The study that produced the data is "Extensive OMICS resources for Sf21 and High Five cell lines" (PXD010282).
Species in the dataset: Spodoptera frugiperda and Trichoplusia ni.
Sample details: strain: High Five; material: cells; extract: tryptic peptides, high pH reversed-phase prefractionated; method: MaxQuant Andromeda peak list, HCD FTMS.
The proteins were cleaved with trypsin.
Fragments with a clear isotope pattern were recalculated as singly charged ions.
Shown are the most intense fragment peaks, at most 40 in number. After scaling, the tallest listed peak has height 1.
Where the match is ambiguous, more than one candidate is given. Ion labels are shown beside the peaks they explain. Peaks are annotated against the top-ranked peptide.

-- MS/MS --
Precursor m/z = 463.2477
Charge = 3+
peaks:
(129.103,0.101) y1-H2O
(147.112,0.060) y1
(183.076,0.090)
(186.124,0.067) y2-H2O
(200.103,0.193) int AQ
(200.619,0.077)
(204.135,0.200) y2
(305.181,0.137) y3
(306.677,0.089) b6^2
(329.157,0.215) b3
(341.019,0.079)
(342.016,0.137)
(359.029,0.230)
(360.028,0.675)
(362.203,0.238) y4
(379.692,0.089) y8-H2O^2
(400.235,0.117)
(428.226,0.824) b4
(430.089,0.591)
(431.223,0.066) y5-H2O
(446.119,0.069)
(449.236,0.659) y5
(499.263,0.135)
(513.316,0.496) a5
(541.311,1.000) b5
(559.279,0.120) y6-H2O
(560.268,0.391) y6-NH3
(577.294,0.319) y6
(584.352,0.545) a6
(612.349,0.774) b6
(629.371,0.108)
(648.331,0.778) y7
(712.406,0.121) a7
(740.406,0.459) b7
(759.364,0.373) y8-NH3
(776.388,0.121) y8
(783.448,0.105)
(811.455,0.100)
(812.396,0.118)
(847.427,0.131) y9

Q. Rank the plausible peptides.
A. GRDVIAQAQSGTGK (prob. 99%)

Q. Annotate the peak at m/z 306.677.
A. The ion at m/z 306.677 is b6^2, corresponding to the first 6 residues (GRDVIA), charge 2+.

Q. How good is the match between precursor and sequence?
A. We calculate m/z 463.2478, so the error is -0.2 ppm.